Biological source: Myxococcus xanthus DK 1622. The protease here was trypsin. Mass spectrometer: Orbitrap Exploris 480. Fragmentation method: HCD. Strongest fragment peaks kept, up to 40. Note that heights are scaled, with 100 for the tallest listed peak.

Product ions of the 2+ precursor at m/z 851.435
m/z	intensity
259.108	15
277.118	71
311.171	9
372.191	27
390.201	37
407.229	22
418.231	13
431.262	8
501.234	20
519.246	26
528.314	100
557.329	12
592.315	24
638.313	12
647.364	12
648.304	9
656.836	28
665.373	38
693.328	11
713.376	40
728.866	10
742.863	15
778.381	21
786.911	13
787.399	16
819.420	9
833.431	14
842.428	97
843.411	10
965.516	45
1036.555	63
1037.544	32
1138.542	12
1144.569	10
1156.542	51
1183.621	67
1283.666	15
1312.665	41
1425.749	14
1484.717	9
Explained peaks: 431.262 [y4] | 528.314 [y5 +P] | 665.373 [y6 +H] | 965.516 [y9 +DGK] | 1036.555 [y10 +A] | 1183.621 [y11 +F] | 592.315 [y11²⁺] | 1312.665 [y12 +E] | 656.836 [y12²⁺] | 1425.749 [y13 +L] | 713.376 [y13²⁺] | 786.911 [y14²⁺ +F] | 277.118 [b2 +EF] | 390.201 [b3 +L] | 519.246 [b4 +E] | 693.328 [b12²⁺] | 1484.717 [b13 +V] | 742.863 [b13²⁺] | 778.381 [b14²⁺ +A] | 259.108 [b2-H2O] | 372.191 [b3-H2O] | 501.234 [b4-H2O] | 648.304 [b5-H2O] | 1156.542 [b10-H2O] | 842.428 [precursor-H2O²⁺] | 311.171 [internal-PNV]
Candidate sequences:
  EFLEFADGKHPNVAK | 99%
Modified residues: none
Elemental formula: C78H116N20O23
Share of listed intensity explained: 82%
Bond coverage: 12 of 14
From protein: ATP synthase subunit alpha (atpA, Q1CWT2)
Protein positions: 466-480
Species: Myxococcus xanthus
Measured neutral mass: 1700.855 Da